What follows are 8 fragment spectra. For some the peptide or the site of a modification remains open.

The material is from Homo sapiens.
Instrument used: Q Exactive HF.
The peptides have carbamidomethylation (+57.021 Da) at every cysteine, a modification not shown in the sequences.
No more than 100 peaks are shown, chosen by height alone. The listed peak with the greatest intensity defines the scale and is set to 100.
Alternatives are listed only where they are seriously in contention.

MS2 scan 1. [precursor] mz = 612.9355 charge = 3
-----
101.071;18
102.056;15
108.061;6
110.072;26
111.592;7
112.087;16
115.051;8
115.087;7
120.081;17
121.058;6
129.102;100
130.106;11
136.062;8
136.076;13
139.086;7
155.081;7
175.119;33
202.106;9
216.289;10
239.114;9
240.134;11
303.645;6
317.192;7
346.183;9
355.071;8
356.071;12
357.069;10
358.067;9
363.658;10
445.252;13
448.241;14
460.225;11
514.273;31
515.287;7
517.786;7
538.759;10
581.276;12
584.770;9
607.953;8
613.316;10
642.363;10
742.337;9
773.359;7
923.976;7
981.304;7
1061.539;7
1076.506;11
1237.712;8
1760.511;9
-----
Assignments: no ion series assigned
Candidates, best first: not identified

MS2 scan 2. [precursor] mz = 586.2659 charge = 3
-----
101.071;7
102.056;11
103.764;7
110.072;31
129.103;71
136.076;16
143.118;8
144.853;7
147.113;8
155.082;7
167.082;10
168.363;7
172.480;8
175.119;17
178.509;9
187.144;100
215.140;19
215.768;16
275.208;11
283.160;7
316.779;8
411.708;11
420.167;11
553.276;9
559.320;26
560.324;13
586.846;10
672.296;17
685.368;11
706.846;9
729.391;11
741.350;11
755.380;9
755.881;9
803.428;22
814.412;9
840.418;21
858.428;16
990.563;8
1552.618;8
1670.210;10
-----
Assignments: no ion series assigned
Candidates, best first: not identified

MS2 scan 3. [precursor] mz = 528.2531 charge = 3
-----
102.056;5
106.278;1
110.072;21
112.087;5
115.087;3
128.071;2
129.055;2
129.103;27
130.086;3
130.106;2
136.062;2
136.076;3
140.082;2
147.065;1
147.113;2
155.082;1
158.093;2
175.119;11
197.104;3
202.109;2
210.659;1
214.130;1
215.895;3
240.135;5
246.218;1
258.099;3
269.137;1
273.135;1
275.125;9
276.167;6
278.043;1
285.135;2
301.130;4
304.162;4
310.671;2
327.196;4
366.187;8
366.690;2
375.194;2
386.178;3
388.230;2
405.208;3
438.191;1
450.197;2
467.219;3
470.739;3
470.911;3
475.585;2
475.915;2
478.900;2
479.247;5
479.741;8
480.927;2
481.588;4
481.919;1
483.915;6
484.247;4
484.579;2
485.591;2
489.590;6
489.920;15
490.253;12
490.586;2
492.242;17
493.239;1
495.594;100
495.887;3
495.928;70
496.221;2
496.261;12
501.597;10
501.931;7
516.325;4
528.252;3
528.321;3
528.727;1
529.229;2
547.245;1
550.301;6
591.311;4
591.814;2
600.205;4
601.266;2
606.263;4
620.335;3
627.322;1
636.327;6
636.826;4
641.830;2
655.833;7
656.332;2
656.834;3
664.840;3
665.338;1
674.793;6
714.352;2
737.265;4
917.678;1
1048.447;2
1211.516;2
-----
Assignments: [(175.119, "y1 +R"), (304.162, "y2 +E"), (214.130, "b2 +GR"), (386.178, "b4 +GD"), (601.266, "b7 +ASG"), (714.352, "b8 +L"), (158.093, "y1-17"), (550.301, "y10-98^2+"), (636.327, "y12-98^2+"), (197.104, "b2-17"), (591.311, "b12-98^2+"), (655.833, "b13-98^2+"), (495.594, "precursor-98^3+"), (528.252, "precursor^3+"), (102.056, "immonium E"), (112.087, "immonium R-17"), (495.928, "precursor-98^3+ 13C"), (496.261, "precursor-98^3+ 13C2"), (591.814, "b12-98^2+ 13C"), (636.826, "y12-98^2+ 13C"), (656.332, "b13-98^2+ 13C"), (656.834, "b13-98^2+ 13C2")]
Candidates, best first:
- GRGDASGLKRNS[Phospho]ER 98%
Precursor mass error: +0.1 ppm
Intensity explained: 46%
Backbone bonds with an ion: 6 of 13

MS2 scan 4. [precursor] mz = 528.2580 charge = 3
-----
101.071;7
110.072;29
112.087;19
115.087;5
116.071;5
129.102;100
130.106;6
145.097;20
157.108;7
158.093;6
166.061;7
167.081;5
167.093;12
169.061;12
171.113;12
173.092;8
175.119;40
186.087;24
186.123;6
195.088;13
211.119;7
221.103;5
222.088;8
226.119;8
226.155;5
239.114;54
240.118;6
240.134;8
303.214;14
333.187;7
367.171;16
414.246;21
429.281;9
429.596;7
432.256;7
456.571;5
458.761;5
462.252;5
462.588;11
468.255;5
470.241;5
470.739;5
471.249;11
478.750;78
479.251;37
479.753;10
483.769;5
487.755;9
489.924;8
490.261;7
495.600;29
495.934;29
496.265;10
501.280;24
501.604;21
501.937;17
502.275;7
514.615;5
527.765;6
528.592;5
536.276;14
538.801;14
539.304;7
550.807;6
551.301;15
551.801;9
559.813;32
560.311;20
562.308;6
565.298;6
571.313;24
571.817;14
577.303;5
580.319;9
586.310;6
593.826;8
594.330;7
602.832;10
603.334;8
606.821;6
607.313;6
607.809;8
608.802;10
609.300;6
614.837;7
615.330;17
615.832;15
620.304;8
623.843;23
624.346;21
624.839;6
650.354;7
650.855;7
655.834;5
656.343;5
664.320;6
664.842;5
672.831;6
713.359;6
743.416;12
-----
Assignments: no ion series assigned
Candidates, best first: no confident match

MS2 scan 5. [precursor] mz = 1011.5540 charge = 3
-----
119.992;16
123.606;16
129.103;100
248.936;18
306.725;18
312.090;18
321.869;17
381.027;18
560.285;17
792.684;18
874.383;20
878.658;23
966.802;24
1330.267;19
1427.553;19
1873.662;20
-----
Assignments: no ion series assigned
Candidates, best first: no confident match

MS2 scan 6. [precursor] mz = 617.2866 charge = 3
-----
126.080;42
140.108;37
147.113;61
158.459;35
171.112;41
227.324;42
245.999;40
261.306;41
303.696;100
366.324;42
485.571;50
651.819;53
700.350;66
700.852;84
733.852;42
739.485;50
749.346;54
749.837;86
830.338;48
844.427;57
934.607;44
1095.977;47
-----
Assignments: no ion series assigned
Candidates, best first: unassigned

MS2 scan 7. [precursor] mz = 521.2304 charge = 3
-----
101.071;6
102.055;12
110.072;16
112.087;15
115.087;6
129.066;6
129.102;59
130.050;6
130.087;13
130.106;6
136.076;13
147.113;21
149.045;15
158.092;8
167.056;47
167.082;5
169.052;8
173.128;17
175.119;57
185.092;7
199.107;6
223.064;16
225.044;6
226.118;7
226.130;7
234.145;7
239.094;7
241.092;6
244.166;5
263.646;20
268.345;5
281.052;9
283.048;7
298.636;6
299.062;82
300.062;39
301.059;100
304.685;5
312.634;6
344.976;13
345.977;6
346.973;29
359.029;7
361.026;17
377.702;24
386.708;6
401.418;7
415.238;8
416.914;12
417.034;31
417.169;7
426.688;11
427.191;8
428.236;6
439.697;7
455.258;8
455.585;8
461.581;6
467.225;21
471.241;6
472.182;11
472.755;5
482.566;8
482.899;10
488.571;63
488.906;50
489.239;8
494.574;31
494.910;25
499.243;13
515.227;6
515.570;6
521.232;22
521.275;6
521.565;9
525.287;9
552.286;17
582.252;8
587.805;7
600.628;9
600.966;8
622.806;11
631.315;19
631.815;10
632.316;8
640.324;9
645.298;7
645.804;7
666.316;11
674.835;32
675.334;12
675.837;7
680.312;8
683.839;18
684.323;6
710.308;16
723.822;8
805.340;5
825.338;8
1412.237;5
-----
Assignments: [(175.119, "y1 +R"), (467.225, "y3 +YE"), (582.252, "y4 +D"), (710.308, "y5 +Q"), (825.338, "y6 +D"), (312.634, "b5^2+"), (426.688, "b7^2+ +ID"), (158.092, "y1-17"), (226.130, "b2-98"), (263.646, "b5-98^2+"), (377.702, "b7-98^2+"), (499.243, "b9-98^2+"), (645.298, "b11-98^2+"), (488.571, "precursor-98^3+"), (515.227, "precursor-18^3+"), (521.232, "precursor^3+"), (101.071, "immonium Q"), (102.055, "immonium E"), (112.087, "immonium R-17"), (136.076, "immonium Y"), (427.191, "b7^2+ 13C"), (488.906, "precursor-98^3+ 13C"), (489.239, "precursor-98^3+ 13C2"), (515.570, "precursor-18^3+ 13C"), (521.565, "precursor^3+ 13C"), (645.804, "b11-98^2+ 13C")]
Candidates, best first:
- S[Phospho]RGRSIDQDYER 55%
- SRGRS[Phospho]IDQDYER 40%

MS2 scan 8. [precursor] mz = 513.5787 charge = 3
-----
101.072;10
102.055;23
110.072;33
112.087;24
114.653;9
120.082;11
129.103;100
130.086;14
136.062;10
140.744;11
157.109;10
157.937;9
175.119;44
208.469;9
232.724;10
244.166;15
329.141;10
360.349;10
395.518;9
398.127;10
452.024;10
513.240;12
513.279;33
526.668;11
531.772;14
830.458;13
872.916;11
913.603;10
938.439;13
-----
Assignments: no ion series assigned
Candidates, best first: unassigned